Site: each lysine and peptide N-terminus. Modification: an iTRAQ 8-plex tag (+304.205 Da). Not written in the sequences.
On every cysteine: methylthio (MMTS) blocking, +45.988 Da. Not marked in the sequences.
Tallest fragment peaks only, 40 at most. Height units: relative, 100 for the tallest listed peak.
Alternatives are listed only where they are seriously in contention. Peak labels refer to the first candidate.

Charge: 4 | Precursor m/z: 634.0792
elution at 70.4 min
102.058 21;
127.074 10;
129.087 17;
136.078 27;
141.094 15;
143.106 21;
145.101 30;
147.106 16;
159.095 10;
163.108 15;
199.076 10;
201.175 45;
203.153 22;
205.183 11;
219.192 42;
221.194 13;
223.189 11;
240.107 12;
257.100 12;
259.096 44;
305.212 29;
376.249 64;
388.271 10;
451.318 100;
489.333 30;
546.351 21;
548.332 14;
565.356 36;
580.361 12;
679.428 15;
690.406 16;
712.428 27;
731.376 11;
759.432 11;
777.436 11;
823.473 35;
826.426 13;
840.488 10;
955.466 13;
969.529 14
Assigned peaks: 451.318 = y1, 565.356 = y2, 712.428 = y3, 840.488 = y4, 969.529 = y5, 376.249 = b1, 489.333 = b2, 546.351 = b3, 690.406 = b5, 777.436 = b6, 548.332 = y2-NH3, 759.432 = b6-H2O, 305.212 = intact tag
Top hit: AIGSGSEGADSSLQEQFNK
Confidence: confident, 99%
Theoretical neutral mass: 2532.2917 Da
Protein match: Proteasome subunit alpha type (Lalb_Chr06g0163551, A0A6A4QC25)
Location: 167-185

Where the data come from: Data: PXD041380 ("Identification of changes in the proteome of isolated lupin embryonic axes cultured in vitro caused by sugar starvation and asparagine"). Organisms in this study: Lupinus albus and Lupinus mutabilis. Experimental condition: material: embryonic axes; time: 96 h in vitro culture; medium: Heller medium. Enzyme: trypsin. The instrument was Q Exactive.